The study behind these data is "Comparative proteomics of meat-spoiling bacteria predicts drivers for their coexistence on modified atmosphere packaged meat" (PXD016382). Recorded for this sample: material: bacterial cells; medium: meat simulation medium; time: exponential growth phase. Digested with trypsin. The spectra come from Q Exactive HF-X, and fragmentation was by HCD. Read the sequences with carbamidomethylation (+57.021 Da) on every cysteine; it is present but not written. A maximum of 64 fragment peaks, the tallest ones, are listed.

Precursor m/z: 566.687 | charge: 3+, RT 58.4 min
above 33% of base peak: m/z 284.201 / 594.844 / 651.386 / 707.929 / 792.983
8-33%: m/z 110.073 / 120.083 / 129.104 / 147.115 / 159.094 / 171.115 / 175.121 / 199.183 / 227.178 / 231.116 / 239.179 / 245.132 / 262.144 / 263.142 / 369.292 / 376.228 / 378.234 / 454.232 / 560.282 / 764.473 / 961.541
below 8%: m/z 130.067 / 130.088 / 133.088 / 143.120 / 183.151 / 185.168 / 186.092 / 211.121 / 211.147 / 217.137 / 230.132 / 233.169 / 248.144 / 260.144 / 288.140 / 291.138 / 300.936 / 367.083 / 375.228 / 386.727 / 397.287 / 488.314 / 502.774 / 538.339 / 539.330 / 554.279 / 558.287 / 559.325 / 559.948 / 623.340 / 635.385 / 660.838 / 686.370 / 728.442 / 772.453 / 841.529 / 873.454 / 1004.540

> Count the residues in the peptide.
The peptide has 14 residues.

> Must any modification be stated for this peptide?
Nope.

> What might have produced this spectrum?
* IGLLIARPLQVWYR (99%)

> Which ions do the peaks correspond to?
a2 at 143.12; immonium W at 159.09; b2 at 171.12; y1 at 175.12; int PL-CO at 183.15; int LL-CO at 199.18; int PL at 211.15; int LL at 227.18; b3 at 284.20; a4 at 369.29; b4 at 397.29; y8(2+) at 559.33; y9(2+) at 594.84; y4 at 623.34; y10(2+) at 651.39; y11(2+) at 707.93; y12(2+) at 764.47; y13(2+) at 792.98; y7 at 961.54
Another precursor seems to contribute: QFTWEMTHFLLDK (3+, m/z 565.95): y1 at 147.12; y2 at 262.14; y3 at 375.23; y4 at 488.31; y5 at 635.39; y8 at 1004.54